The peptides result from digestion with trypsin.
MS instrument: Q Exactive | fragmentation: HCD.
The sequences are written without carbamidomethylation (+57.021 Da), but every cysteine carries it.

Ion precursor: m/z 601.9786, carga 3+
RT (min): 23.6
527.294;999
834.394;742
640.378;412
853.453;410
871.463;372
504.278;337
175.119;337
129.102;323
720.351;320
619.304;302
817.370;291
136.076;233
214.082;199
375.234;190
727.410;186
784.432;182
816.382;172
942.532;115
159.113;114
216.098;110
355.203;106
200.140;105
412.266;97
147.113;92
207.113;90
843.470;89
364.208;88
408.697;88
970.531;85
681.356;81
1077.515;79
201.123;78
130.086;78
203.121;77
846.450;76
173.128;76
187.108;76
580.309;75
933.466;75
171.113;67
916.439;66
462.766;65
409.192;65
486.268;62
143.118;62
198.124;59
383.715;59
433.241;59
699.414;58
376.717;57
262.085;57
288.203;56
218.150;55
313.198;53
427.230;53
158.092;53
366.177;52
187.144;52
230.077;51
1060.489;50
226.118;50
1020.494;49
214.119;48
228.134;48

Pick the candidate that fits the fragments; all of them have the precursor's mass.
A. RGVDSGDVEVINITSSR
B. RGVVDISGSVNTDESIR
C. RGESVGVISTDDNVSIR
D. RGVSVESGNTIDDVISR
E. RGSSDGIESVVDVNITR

B = RGVVDISGSVNTDESIR. b and y ions that find a matching peak: 2 for A, 19 for B, 3 for C, 3 for D and 1 for E.

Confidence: 0.99
Annotated peaks: {"158.092": "y1-NH3", "159.113": "int(SV-CO)", "173.128": "int(IS-CO)", "175.119": "y1", "187.108": "int(SV)", "198.124": "b4-NH3++", "201.123": "int(IS)", "214.119": "int(VN)", "216.098": "int(NT)", "288.203": "y2", "313.198": "b3", "355.203": "b7-H2O++", "364.208": "b7++", "375.234": "y3", "383.715": "b8-H2O++", "408.697": "y7-H2O++", "409.192": "y7-NH3++", "412.266": "b4", "427.230": "b9-H2O++", "486.268": "y4-H2O", "504.278": "y4", "527.294": "b5", "619.304": "y5", "640.378": "b6", "699.414": "a7", "720.351": "y6", "727.410": "b7", "784.432": "b8", "816.382": "y7-H2O", "817.370": "y7-NH3", "834.394": "y7", "843.470": "a9", "853.453": "b9-H2O", "871.463": "b9", "916.439": "y8-NH3", "933.466": "y8", "942.532": "a10", "970.531": "b10", "1020.494": "y9", "1060.489": "y10-NH3", "1077.515": "y10"}